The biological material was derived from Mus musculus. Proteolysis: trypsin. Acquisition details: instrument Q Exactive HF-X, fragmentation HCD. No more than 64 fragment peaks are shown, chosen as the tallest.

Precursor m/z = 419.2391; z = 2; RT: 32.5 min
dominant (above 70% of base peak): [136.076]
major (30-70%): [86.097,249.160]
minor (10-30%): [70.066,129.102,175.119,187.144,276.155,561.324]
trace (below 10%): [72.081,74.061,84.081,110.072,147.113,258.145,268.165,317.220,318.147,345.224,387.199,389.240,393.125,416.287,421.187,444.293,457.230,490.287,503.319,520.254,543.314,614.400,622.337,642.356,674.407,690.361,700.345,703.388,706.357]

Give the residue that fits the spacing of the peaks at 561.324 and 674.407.
A difference of 113.083 is observed; it matches leucine or isoleucine (L/I), residue mass 113.084.

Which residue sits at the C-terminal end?
Residue: lysine (K).

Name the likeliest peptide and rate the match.
YLATIEK
Certainty: 0.98

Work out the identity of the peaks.
147.113 [y1], 276.155 [y2], 389.240 [y3], 490.287 [y4], 561.324 [y5], 674.407 [y6], 129.102 [y1-H2O], 258.145 [y2-H2O], 543.314 [y5-H2O], 249.160 [a2], 74.061 [Imm-T], 84.081 [Imm-K-NH3], 86.097 [Imm-L/I], 136.076 [Imm-Y]
Probable co-eluting peptide: M[+15.9949]GLVMDR/2 at m/z 419.20, with 175.119 [y1], 318.147 [b3], 421.187 [y3], 520.254 [y4], 690.361 [y6]